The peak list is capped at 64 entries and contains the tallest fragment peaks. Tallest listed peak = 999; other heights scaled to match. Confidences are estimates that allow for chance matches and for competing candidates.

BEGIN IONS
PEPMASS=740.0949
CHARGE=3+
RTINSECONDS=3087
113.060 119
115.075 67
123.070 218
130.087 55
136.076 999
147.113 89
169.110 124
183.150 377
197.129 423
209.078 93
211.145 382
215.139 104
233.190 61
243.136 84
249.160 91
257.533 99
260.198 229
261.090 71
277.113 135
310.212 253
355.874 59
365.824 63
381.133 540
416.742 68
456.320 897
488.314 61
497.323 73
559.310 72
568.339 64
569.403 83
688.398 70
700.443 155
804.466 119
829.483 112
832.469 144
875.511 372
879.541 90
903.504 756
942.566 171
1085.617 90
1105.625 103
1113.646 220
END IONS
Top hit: IRNLTYAAPLYLEMIPVIK
Certainty: very high
Monoisotopic mass: 2217.2595 Da | Error: +1.5 ppm | Backbone bonds with an ion: 11 of 18 | Protein: DNA-directed RNA polymerase subunit beta (PF1564, Q8U0M3) | Species: Pyrococcus furiosus | Residues whose order the peaks leave open: I1-L4, T5-A7, P9-L10, P16-V17
Peak assignments: y1 at 147.113, y2 at 260.198, y4 at 456.320, y5 at 569.403, y6 at 700.443, y7 at 829.483, y8 at 942.566, y9 at 1105.625, b4 at 497.323, b4²⁺ at 249.160, b7 at 832.469, b7²⁺ at 416.742, b8 at 903.504, b10 at 1113.646, y1-NH3 at 130.087, a8 at 875.511, int. PL-CO at 183.150, int. PV at 197.129, int. PL at 211.145, int. LT at 215.139, int. LE at 243.136, int. EM at 261.090, int. IPV at 310.212, imm(Y) at 136.076

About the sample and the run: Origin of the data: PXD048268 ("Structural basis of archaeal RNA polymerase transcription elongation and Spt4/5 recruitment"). The analysed material came from Pyrococcus furiosus. Sample conditions: material: His-tag affinity eluate from cell lysate; genotype: His-tagged rpoD (RNA polymerase subunit D); treatment: pulldown bait: His-tagged RNA polymerase; time: 12 hours growth; medium: half-strength SME with yeast extract, peptone, pyruvate; setting: 95 °C, anaerobic. Protease: trypsin. The mass spectrometer was Q Exactive HF.